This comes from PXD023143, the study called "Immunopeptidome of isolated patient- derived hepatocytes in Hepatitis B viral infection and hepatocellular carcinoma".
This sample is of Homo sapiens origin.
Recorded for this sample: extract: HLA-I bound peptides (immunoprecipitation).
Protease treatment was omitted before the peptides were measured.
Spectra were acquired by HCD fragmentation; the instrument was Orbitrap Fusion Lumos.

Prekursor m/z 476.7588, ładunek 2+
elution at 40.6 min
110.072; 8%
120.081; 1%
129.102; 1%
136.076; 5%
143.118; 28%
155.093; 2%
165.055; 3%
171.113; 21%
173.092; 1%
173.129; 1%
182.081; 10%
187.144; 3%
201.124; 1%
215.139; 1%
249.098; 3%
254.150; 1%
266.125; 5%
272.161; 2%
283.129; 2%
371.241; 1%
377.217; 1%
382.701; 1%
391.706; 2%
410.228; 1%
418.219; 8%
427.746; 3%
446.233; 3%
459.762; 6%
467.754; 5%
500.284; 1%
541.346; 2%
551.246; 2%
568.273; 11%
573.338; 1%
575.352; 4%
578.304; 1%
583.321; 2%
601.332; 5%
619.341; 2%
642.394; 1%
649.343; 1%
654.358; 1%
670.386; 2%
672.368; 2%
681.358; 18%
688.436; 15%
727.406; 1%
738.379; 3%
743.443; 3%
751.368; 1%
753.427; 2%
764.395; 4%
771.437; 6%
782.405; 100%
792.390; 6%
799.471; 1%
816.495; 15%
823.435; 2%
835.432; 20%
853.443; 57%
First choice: VATLRETY (99%)
PTMs: none | Molecular formula: C42H69N11O14 | Theoretical neutral mass: 951.5025 Da | Mass error: +0.5 ppm | Protein: Albumin (ALB, P02768) | Location: 101-108 | Residues whose order the peaks leave open: none
Annotation: y1 at 182.081; y2 at 283.129; y4 at 568.273; y5 at 681.358; y6 at 782.405; y6²⁺ at 391.706; y7 at 853.443; b2 at 171.113; b3 at 272.161; b5 at 541.346; b6 at 670.386; b7 at 771.437; y4-NH3 at 551.246; y6-H2O at 764.395; y6-H2O²⁺ at 382.701; y7-H2O at 835.432; y7-H2O²⁺ at 418.219; b3-H2O at 254.150; b7-H2O at 753.427; b7-H2O²⁺ at 377.217; a2 at 143.118; a6 at 642.394; a7 at 743.443; precursor-H2O²⁺ at 467.754; AT internal at 173.092; TL-CO internal at 187.144; TL internal at 215.139; TLR internal at 371.241; TLRE internal at 500.284; imm(Y) at 136.076